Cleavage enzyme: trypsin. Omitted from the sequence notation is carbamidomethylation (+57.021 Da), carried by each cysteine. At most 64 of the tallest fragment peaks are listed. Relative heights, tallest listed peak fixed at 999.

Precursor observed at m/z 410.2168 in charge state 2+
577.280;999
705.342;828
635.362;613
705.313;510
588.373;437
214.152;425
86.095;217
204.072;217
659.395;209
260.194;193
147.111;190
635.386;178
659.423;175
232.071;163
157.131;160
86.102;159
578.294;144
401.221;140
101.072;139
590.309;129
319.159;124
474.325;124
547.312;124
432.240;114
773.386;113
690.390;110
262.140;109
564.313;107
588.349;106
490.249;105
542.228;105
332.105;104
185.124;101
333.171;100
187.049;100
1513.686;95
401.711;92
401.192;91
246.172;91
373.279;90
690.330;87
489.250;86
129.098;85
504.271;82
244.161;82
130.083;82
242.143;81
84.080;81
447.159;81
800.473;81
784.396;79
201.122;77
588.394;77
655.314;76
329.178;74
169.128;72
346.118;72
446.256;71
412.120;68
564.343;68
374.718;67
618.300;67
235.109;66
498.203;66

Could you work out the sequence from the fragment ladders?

Taking the precursor at m/z 410.2168 with its charge of 2+, we get a neutral mass of 818.419 Da.

With water plus a proton (19.018) as the starting point, the y ladder from the C-terminus reads:
y1 147.111: +128.093 = K
y2 260.194: +113.083 = L/I
y3 373.279: +113.085 = L/I
y4 474.325: +101.046 = T
y5 588.373: +114.048 = N
y6 659.395: +71.022 = A
Subtracting the last y ion from MH+: 160.03 = C(+57.02)

b-ion ladder, read starting at the N-terminus, from a single proton (1.007):
b2 232.071: +231.064 = a gap (could be A + C(+57.02), in either order)
b3 346.118: +114.047 = N
b4 447.159: +101.041 = T
From the last b ion to the whole peptide (MH+, less water): 354.26 = a gap, left open

The matched peptide reads CANTLIK and has a calculated mass of 818.432 Da. The mass differences alone cannot distinguish L from I.

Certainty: fairly confident, 90%
Fragment ions: 588.373: y5+, 86.095: imm. L/I, 659.395: y6+, 260.194: y2+, 147.111: y1+, 232.071: b2+, 401.221: prec-H2O++, 474.325: y4+, 542.228: b5-H2O+, 401.711: prec-NH3++, 373.279: y3+, 130.083: y1-NH3+, 84.080: imm. K-NH3, 447.159: b4+, 655.314: b6-H2O+, 346.118: b3+